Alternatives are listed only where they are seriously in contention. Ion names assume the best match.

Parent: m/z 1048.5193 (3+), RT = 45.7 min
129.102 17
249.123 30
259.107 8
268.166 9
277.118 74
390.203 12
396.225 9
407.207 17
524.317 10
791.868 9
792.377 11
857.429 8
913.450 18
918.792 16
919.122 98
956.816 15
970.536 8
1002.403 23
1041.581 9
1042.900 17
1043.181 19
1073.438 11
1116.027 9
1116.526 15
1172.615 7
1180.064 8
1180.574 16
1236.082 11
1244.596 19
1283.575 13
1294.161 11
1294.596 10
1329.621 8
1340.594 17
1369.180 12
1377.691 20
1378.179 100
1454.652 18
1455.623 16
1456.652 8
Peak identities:
ion	m/z
y3	407.207
y8	1002.403
y9	1073.438
y11	1283.575
y12	1340.594
y13	1454.652
y14(2+)	791.868
y20(2+)	1116.027
y21(2+)	1180.064
y25(2+)	1377.691
y25(3+)	918.792
b2	277.118
b3	390.203
b9	970.536
b25(2+)	1369.180
b2-18	259.107
b22-18(2+)	1172.615
a2	249.123
int(PAV)	268.166
int(PAVQ)	396.225
int(PAVQK)	524.317
y14(2+) 13C	792.377
y20(2+) 13C	1116.526
y21(2+) 13C	1180.574
Ranking: {"EFIPAVQKGFEIAMKNGPLAGYEMDTMR": 0.90}
Chemical formula: C140H219N35O41S3
Theoretical neutral mass: 3142.5290 Da
Protein: Elongation factor G (fusA, F0REZ0)
Organism: Cellulophaga lytica
Order not fixed by the main ion series: E1-F2, P4-Q7, F10-M14, P18-L19, G21-D25, T26-R28

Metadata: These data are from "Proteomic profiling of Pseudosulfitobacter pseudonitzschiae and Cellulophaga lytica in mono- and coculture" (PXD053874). The study covers Cellulophaga lytica and Pseudosulfitobacter pseudonitzschiae. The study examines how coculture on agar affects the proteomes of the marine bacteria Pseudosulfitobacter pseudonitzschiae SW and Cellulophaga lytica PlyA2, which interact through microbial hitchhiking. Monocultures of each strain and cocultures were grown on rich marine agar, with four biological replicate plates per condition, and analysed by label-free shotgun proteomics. Sample details: material: cells from agar colonies; medium: RMAR agar (1.2% agar). Protease: trypsin. These are HCD spectra acquired on Orbitrap Exploris 480.